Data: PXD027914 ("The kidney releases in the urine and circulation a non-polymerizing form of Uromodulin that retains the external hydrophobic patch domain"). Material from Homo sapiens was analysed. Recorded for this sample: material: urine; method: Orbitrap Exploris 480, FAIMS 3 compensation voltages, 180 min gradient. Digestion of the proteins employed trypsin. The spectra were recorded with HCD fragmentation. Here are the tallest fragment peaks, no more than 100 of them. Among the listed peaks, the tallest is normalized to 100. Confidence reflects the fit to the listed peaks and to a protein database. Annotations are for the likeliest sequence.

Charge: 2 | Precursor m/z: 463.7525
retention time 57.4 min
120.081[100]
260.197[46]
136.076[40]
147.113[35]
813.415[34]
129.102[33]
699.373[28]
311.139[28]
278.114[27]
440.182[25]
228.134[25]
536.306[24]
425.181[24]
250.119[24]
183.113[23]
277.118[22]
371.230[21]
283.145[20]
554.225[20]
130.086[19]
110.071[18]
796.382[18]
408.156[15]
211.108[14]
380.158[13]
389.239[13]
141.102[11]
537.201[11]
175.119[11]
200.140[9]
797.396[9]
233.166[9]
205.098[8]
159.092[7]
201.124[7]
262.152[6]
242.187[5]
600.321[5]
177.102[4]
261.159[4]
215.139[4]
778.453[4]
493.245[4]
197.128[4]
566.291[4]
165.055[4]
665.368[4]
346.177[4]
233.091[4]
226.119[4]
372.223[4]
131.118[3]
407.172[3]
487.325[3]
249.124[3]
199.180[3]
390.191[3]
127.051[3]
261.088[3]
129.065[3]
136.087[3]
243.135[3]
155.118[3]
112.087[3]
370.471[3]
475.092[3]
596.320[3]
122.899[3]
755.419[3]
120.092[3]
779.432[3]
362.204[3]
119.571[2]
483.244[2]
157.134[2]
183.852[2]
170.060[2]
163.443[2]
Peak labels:
* 147.113 = y1 +K
* 260.197 = y2 +I
* 389.239 = y3 +E
* 536.306 = y4 +F
* 699.373 = y5 +Y
* 813.415 = y6 +N
* 228.134 = b2 +IN
* 129.102 = y1-H2O
* 130.086 = y1-NH3
* 242.187 = y2-H2O
* 371.230 = y3-H2O
* 796.382 = y6-NH3
* 211.108 = b2-NH3
* 200.140 = a2
* 215.139 = internal-EI-CO
* 243.135 = internal-EI
* 249.124 = internal-FE-CO
* 250.119 = internal-NY-CO
* 277.118 = internal-FE
* 278.114 = internal-NY
* 283.145 = internal-YF-CO
* 311.139 = internal-YF
* 425.181 = internal-NYF
* 440.182 = internal-YFE
* 554.225 = internal-NYFE
* 120.081 = imm. F
* 136.076 = imm. Y
Proposed sequence: INYFEIK
P(correct): 99%
Elemental formula: C45H67N9O12; Precursor mass error: -0.5 ppm; Bonds covered: 6 of 6; Organism: Homo sapiens; Stretches of unproven order: none